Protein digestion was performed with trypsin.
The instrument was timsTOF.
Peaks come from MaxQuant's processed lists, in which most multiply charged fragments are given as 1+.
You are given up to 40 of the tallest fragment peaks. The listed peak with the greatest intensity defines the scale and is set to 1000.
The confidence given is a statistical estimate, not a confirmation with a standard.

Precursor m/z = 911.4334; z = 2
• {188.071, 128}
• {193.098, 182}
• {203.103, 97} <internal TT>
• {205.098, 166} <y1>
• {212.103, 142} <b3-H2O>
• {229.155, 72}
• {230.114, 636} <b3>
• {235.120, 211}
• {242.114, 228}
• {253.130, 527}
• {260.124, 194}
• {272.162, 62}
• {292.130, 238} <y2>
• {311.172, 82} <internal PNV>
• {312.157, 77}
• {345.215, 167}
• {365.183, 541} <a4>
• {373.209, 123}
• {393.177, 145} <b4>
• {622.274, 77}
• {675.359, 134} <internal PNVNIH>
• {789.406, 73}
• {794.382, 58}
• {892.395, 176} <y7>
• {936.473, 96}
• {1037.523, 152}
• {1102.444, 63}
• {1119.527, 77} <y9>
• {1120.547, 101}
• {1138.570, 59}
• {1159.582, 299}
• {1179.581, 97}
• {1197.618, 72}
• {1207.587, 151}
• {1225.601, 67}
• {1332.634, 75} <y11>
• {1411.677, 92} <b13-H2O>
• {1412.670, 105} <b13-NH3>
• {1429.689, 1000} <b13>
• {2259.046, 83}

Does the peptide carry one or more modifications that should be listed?
No modification to report.

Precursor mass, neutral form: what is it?
Neutral mass: 1820.852 Da; formula: (m/z − 1.00728) × 2.

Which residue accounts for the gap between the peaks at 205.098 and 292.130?
The residue matching the gap of 87.032 is serine (S), residue mass 87.032.

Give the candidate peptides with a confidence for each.
TAGYPNVNIHNFTTSW [99%]

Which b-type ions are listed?
b3, b4 and b13.

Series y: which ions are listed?
y1, y2, y7, y9 and y11.

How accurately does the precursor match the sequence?
Expected m/z 911.4314; deviation +2.2 ppm.

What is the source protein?
Spectrin beta chain, non-erythrocytic 1 (Sptbn1, Q62261), residues 187 to 202.